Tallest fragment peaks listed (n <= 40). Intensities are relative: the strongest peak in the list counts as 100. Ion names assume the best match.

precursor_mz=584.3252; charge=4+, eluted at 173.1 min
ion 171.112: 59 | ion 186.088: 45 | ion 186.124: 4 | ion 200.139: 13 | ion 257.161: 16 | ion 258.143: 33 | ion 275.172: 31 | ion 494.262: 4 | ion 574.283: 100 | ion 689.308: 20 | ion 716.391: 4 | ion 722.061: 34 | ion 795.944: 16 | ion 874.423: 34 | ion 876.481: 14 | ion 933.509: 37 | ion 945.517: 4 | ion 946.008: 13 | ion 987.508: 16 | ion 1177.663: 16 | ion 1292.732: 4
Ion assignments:
275.172 → y2 +QK
574.283 → y5 +PSD
689.308 → y6 +D
874.423 → y8 +GK
987.508 → y9 +L
494.262 → y9++
876.481 → y16++
933.509 → y17++ +N
722.061 → y20+++ +ANI
171.112 → b2 +AV
257.161 → y2-H2O
258.143 → y2-NH3
186.088 → AN internal
186.124 → GK internal
Call: AVANINGPIRDLLLGKDPSDQK
Confidence: 90%
Explained intensity: 86%; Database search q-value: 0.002; Measured neutral mass: 2333.272 Da; Residues the ladder does not order: A1-V2, A3-I5, G7-L13, G15-K16, P18-D20, Q21-K22

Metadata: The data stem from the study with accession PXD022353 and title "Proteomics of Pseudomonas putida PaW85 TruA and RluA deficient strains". This one is from Pseudomonas putida KT2440. Sample details: strain: PaW85 (KT2440 isogenic); material: whole cells; genotype: truA deletion; medium: M9 glucose + casamino acids; time: mid-log phase. Proteolytic enzyme: trypsin. For these measurements the instrument was LTQ Orbitrap XL.